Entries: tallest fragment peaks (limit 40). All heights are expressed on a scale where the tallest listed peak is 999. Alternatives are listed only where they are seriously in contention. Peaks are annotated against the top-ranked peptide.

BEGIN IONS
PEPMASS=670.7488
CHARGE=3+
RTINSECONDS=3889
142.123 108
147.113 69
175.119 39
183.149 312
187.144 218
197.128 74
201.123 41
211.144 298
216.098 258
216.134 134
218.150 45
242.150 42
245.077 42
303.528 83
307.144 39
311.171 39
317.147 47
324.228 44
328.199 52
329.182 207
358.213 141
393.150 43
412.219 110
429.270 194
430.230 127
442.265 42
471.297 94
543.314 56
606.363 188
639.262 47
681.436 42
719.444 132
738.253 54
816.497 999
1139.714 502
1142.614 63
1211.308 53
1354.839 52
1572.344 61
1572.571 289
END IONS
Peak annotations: 147.113: y1, 218.150: y2, 606.363: y5, 719.444: y6, 816.497: y7, 1139.714: y10, 1354.839: y12, 430.230: b4, 543.314: b5, 201.123: y2-NH3, 328.199: y3-H2O, 329.182: y3-NH3, 442.265: y4-NH3, 197.128: b2-H2O, 412.219: b4-H2O, 187.144: a2, 183.149: internal-PI-CO, 211.144: internal-PI, 216.098: internal-SQ, 216.134: internal-SK, 242.150: internal-QI, 317.147: internal-TSQ, 324.228: internal-PII, 358.213: internal-PLF, 471.297: internal-IPLF, 681.436: internal-PIIPLF
Likeliest peptide: ITSQIISKPIIPLFIQAK [0.99]
Modified residues: none
Error: -2.1 ppm
Bonds covered: 9 of 17
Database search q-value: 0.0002
Protein match: Alpha-mannosidase (A0A3Q0KLW3)
Residues: 976-993
Protein's organism: Schistosoma mansoni

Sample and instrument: The sample derives from Schistosoma mansoni. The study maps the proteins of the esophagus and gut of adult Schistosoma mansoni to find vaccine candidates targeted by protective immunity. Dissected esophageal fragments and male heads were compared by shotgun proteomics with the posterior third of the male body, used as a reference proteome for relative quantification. The sample: material: esophageal fragment; time: adult, 45 days after mouse infection. Peptides were generated by digestion with trypsin.